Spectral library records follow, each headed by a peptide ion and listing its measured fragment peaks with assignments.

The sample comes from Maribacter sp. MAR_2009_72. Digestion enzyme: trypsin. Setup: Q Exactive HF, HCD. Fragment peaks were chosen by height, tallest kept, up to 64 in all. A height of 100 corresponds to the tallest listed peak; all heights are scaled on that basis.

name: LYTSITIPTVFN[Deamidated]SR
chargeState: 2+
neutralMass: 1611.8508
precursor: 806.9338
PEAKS
120.081:23%(F immonium) 126.055:3% 129.102:9% 130.086:4% 136.076:23%(Y immonium) 147.113:5%
171.077:7%(int TS-H2O) 175.119:7%(y1) 189.087:20%(int TS) 197.128:4%(int IT-H2O) 200.139:3% 215.139:4%(int IT)
217.082:30% 227.175:3% 233.164:4% 249.160:25%(a2) 256.145:4% 262.151:29%(y2)
265.118:3%(int YT) 277.154:22%(b2) 284.139:9% 284.165:8% 285.138:4% 296.197:3%
302.171:4%(int TSI) 310.212:4% 334.139:3% 345.217:3% 346.124:19% 360.193:5%(b3-H2O)
367.197:3% 378.205:8%(b3) 385.207:8% 397.244:4% 429.214:10% 447.224:10%(b4-H2O)
480.281:3% 524.248:4%(y4) 530.260:4% 560.310:5%(b5-H2O) 595.319:4% 625.332:4%
643.348:7% 661.355:6%(b6-H2O) 684.381:6% 696.375:9% 755.421:8% 765.378:3%
803.403:3%(y7-H2O) 804.394:4%(y7-NH3) 820.448:9% 821.415:100%(y7) 934.499:18%(y8) 941.431:4%
962.974:4% 983.515:10% 984.514:11% 1035.547:60%(y9) 1097.556:4% 1112.537:4%
1148.631:10%(y10) 1235.665:14%(y11) 1325.680:3% 1336.710:14%(y12)
Confidence in the match: confident, 98%

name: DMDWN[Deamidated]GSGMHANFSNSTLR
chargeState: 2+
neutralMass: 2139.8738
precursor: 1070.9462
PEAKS
159.092:10%(W immonium) 175.119:9%(y1) 209.140:4% 219.080:4%(a2) 237.135:15% 247.075:5%(b2)
260.107:6% 351.179:6% 360.159:6% 362.102:10%(b3) 365.194:6% 397.166:5%(int GMHA)
476.284:7%(y4) 488.217:6% 565.309:4% 566.294:4% 573.787:5%(y10(2+)) 580.257:5%
583.320:41% 597.281:34% 607.265:4% 625.276:86% 677.358:13%(y6) 693.370:6%
694.362:5% 696.349:23% 707.318:5% 711.368:9% 724.344:100% 739.843:23%(y14(2+))
797.360:6%(y15(2+)) 810.393:5% 824.425:10%(y7) 838.387:32% 842.427:7% 857.380:5%
864.282:4%(b8) 881.887:5%(y16-NH3(2+)) 890.395:17%(y16(2+)) 895.429:5% 921.426:16% 938.468:23%(y8)
939.439:31% 947.912:6%(y17(2+)) 955.500:6% 956.472:6% 1009.503:31%(y9) 1013.439:4%(y18(2+))
1034.504:5% 1035.499:7% 1052.519:18% 1053.505:37% 1061.940:8%(parent-H2O(2+)) 1062.431:14%(parent-NH3(2+))
1132.388:7%(b10) 1146.564:28%(y10) 1203.424:6%(b11) 1277.598:5%(y11) 1317.486:4% 1334.631:13%(y12)
1421.668:5%(y13) 1478.682:14%(y14) 1593.706:10%(y15) 1594.690:5%
Confidence in the match: confident, 99%